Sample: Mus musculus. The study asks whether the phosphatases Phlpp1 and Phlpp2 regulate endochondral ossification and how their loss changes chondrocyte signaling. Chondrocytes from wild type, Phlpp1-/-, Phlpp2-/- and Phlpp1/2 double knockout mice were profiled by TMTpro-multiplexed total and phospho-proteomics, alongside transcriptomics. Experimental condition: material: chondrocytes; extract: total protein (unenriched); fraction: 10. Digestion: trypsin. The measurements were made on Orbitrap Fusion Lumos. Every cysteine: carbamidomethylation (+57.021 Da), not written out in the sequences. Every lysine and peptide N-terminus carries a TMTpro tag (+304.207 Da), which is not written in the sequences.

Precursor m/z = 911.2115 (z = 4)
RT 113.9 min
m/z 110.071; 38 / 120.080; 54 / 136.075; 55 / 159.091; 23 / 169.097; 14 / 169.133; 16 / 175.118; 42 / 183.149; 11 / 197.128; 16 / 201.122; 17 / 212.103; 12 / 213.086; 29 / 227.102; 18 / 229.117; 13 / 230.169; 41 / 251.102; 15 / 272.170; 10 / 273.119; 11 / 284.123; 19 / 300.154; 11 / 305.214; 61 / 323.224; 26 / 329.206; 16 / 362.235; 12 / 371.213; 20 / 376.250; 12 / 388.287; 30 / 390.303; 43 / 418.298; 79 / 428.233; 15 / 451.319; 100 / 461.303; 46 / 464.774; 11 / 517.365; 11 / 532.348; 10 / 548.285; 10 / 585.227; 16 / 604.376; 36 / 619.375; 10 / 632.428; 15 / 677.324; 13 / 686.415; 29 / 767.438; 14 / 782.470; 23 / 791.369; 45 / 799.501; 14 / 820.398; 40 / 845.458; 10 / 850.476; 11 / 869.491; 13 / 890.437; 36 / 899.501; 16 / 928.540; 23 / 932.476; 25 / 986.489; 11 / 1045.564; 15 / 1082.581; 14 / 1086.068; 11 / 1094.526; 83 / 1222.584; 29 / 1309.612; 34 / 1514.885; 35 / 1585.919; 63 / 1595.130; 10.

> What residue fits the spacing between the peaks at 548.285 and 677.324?
The two peaks differ by 129.039; this matches glutamate (E), residue mass 129.043.

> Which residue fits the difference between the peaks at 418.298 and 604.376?
The gap equals 186.078 and corresponds to tryptophan (W), which has a residue mass of 186.079.

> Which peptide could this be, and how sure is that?
LWYTVDKAPDAWDYSQGFVNEEMIR (secure, 99%)

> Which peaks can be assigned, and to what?
175.12 → y1
548.29 → y4
677.32 → y5
791.37 → y6
890.44 → y7
1094.53 → y9
1222.58 → y10
1309.61 → y11
418.30 → b1
604.38 → b2
767.44 → b3
1082.58 → b6
1514.89 → b7
1585.92 → b8
899.50 → b10^2+
850.48 → b4-H2O
390.30 → a1
169.10 → int AP
201.12 → int TV
213.09 → int PD
251.10 → int YS
273.12 → int SQG
284.12 → int APD
585.23 → int PDAWD
619.38 → int DKA
120.08 → imm(F)
136.08 → imm(Y)
159.09 → imm(W)
305.21 → cleaved tag

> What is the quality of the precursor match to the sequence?
The mass error is +0.3 ppm, as the calculated m/z is 911.2112.

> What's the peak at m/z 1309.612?
Ion: y11. m/z: 1309.612. Corresponds to the last 11 residues (SQGFVNEEMIR), charge 1+.

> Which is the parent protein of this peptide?
NADH-cytochrome b5 reductase 3 (Cyb5r3, Q9DCN2), residues 235 to 259.